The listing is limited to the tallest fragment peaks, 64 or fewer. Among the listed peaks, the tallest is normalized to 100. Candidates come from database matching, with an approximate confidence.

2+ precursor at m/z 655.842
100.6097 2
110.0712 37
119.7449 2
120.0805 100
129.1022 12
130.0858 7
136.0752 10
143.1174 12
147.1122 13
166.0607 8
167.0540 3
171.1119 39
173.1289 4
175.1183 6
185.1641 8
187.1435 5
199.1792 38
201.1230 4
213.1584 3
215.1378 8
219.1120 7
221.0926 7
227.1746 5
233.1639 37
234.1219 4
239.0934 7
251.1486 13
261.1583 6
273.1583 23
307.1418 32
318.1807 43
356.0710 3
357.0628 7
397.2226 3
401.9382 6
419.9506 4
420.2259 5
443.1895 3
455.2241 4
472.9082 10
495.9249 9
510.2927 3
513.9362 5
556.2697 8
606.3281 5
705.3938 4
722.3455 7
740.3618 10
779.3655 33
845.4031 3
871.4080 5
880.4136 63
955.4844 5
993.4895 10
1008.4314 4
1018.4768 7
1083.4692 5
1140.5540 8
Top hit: VAFITGGSGTIC[Carbamidomethyl]K
Conf.: 0.99
Formula: C57H95N15O18S
Monoisotopic mass: 1309.6700 Da
Matched intensity: 60%
Cleavages seen: 8 of 12
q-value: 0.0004
Order not shown by the fragments: V1-A2, G7-T10
Annotation: 120.0805 imm. F, 129.1022 y1-H2O+, 130.0858 y1-NH3+, 143.1174 a2+, 147.1122 y1+, 171.1119 b2+, 187.1435 internal IT-CO, 215.1378 internal IT, 219.1120 internal AF, 233.1639 internal FI-CO, 261.1583 internal FI, 307.1418 y2+, 318.1807 b3+, 420.2259 y3+, 722.3455 y7+, 779.3655 y8+, 880.4136 y9+, 993.4895 y10+, 1140.5540 y11+

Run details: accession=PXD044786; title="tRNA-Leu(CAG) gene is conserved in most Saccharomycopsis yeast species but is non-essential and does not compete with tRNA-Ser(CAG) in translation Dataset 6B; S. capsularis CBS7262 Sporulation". The sample was obtained from Saccharomycopsis capsularis. Sample details: strain: CBS7262; material: cells; treatment: sporulation conditions; medium: YM agar; time: 24 days at 25°C. Cleaved with trypsin. Instrument used: Q Exactive. The software merged each recognised isotope cluster into one peak at charge 1.